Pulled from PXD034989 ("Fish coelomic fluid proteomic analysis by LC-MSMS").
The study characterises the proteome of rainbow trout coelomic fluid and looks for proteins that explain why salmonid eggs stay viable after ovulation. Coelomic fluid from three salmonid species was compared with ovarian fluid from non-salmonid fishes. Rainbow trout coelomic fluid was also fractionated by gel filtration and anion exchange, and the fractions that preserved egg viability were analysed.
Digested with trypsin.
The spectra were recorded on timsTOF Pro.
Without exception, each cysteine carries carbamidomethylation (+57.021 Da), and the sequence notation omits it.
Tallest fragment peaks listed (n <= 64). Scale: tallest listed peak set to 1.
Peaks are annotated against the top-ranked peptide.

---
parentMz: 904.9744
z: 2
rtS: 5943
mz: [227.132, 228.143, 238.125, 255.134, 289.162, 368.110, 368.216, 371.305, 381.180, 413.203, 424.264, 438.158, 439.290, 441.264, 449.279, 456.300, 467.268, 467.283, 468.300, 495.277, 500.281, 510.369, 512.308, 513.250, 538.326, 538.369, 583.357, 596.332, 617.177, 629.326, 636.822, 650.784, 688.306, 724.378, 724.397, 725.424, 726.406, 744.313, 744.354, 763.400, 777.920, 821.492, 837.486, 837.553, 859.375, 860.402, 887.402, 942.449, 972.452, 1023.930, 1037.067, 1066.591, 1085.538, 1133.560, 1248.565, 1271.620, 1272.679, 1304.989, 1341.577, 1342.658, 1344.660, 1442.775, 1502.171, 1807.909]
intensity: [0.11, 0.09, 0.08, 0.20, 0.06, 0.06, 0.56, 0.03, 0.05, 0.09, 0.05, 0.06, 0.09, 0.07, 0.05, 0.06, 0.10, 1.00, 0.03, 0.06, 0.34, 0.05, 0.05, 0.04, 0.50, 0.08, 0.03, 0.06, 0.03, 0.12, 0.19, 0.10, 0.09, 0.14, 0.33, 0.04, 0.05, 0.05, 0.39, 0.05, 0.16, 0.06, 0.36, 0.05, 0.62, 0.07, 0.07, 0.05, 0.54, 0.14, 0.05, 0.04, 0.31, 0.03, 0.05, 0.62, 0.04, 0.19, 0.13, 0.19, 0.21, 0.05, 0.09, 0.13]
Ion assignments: 724.397 y7, 837.486 y8, 744.354 b7, 859.375 b8, 972.452 b9, 1085.538 b10, 467.283 y9-NH3++
Putative IDs:
#1 [+42.0106]-ANMARTGDIIHLNVGGK (80%)
Neutral mass: 1807.934 Da